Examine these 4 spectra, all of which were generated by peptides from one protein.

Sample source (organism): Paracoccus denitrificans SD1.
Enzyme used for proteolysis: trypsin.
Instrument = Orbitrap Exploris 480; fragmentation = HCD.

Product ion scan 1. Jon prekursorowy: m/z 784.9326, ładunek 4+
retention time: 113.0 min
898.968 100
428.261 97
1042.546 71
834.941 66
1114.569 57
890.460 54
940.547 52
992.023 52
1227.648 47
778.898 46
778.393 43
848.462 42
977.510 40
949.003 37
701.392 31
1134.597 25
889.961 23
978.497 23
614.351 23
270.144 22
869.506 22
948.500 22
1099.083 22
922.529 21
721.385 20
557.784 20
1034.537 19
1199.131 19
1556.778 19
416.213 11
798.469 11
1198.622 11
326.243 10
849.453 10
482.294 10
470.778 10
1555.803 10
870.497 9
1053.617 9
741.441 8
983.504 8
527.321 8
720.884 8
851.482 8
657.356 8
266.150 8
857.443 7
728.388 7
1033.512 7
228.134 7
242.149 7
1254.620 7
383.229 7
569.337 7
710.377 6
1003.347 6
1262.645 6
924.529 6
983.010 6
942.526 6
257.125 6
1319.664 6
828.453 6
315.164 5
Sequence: VLLSSLQGAAITSVQIDNVLHEFSSVPGVR [very high]
What each peak is:
- 898.968: y16^2
- 428.261: y4
- 1042.546: y19^2
- 834.941: y15^2
- 1114.569: y10
- 890.460: y16-17^2
- 940.547: b10
- 992.023: y18^2
- 1227.648: y11
- 778.898: y14^2 M+1
- 778.393: y14^2
- 848.462: y8
- 977.510: y9
- 949.003: y17^2 M+1
- 701.392: y7
- 1134.597: y21^2
- 889.961: y16-18^2
- 614.351: y6
- 869.506: b9
- 948.500: y17^2
- 1099.083: y20^2
- 922.529: b10-18
- 557.784: y10^2
- 1199.131: y23^2 M+1
- 416.213: internal SSLQ
- 798.469: b8
- 1198.622: y23^2
- 326.243: b3
- 482.294: b5-18
- 1555.803: y14
- 1053.617: b11
- 741.441: b7
- 983.504: y18-17^2
- 527.321: y5
- 720.884: y13^2
- 851.482: b9-18
- 228.134: internal VQ
- 242.149: internal LQ
- 1262.645: y24^2
- 983.010: y18-18^2
- 257.125: internal QGA
- 315.164: internal SVQ

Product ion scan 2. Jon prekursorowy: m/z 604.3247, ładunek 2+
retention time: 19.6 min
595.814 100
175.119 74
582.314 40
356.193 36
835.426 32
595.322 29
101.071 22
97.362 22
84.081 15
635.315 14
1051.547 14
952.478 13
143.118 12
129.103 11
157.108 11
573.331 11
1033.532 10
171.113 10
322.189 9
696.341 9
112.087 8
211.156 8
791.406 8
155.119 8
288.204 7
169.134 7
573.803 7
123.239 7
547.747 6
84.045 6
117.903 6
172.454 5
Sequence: RVSYEVTPTR [very high]
What each peak is:
- 595.814: parent-17^2
- 175.119: y1
- 356.193: y3-17
- 835.426: b7
- 595.322: parent-18^2
- 635.315: b5
- 1051.547: y9
- 952.478: y8
- 157.108: y1-18
- 573.331: y5
- 1033.532: b9
- 112.087: R-17 immonium
- 84.045: E-18 immonium

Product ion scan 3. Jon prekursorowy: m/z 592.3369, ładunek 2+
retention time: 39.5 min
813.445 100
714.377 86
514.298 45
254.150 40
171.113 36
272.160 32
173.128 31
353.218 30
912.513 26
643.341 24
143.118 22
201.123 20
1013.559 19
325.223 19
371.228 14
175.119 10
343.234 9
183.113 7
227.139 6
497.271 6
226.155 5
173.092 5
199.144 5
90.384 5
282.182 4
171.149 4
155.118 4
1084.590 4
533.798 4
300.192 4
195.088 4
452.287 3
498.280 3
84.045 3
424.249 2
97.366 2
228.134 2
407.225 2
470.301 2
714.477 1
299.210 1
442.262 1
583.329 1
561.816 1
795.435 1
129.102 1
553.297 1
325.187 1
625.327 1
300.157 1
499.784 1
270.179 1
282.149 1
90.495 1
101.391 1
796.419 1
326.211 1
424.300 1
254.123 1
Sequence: VATVVAEPLER [very high]
What each peak is:
- 813.445: y7
- 714.377: y6
- 514.298: y4
- 254.150: b3-18
- 171.113: b2
- 272.160: b3
- 173.128: internal TV-28
- 353.218: b4-18
- 912.513: y8
- 643.341: y5
- 143.118: a2
- 201.123: internal TV
- 1013.559: y9
- 371.228: b4
- 175.119: y1
- 343.234: a4
- 183.113: internal TV-18
- 497.271: y4-17
- 173.092: internal AT
- 199.144: internal VV
- 282.182: internal TVV-18
- 171.149: internal VV-28
- 1084.590: y10
- 533.798: y10-18^2
- 300.192: internal TVV
- 452.287: b5-18
- 498.280: y9-18^2
- 84.045: E-18 immonium
- 407.225: y7^2
- 470.301: b5
- 583.329: parent-18^2
- 795.435: y7-18
- 625.327: y5-18
- 300.157: internal VAE
- 270.179: internal VVA
- 796.419: y7-17

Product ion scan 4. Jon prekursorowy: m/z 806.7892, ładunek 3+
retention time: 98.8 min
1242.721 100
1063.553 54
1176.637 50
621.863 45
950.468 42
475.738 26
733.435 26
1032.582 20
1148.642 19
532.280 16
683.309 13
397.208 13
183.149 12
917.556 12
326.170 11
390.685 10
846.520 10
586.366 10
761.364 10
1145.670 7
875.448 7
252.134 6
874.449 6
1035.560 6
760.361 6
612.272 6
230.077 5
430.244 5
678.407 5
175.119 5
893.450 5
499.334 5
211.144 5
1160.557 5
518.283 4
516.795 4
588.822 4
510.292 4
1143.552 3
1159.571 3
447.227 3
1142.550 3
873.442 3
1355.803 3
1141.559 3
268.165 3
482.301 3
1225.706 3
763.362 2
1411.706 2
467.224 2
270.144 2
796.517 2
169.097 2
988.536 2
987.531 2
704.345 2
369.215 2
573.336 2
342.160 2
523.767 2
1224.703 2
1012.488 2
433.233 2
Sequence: NRPEDAPIGLIPIDAIFSPVKR [very high]
What each peak is:
- 1242.721: y11
- 1063.553: b10
- 1176.637: b11
- 621.863: y11^2
- 950.468: b9
- 475.738: b9^2
- 733.435: y6
- 1032.582: y9
- 1148.642: a11
- 532.280: b10^2
- 683.309: b6
- 397.208: internal DAPI
- 183.149: internal PI-28
- 917.556: y8
- 326.170: internal PID
- 390.685: b7^2
- 846.520: y7
- 586.366: y5
- 1145.670: y10
- 1035.560: a10
- 612.272: b5
- 678.407: y12^2
- 175.119: y1
- 893.450: b8
- 499.334: y4
- 211.144: internal PI
- 516.795: y9^2
- 588.822: b11^2
- 510.292: internal PIDAI
- 447.227: b8^2
- 1355.803: y12
- 268.165: internal PIG
- 467.224: b9-17^2
- 169.097: internal AP
- 573.336: y10^2
- 342.160: b6^2
- 523.767: b10-17^2
- 1224.703: y11-18

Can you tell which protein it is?
DNA-directed RNA polymerase subunit alpha (rpoA, A1B052).

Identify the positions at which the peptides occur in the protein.
VATVVAEPLER (26-36), VLLSSLQGAAITSVQIDNVLHEFSSVPGVR (49-78), NRPEDAPIGLIPIDAIFSPVKR (160-181), RVSYEVTPTR (181-190).

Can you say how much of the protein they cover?
72 of 338 residues; coverage 21%.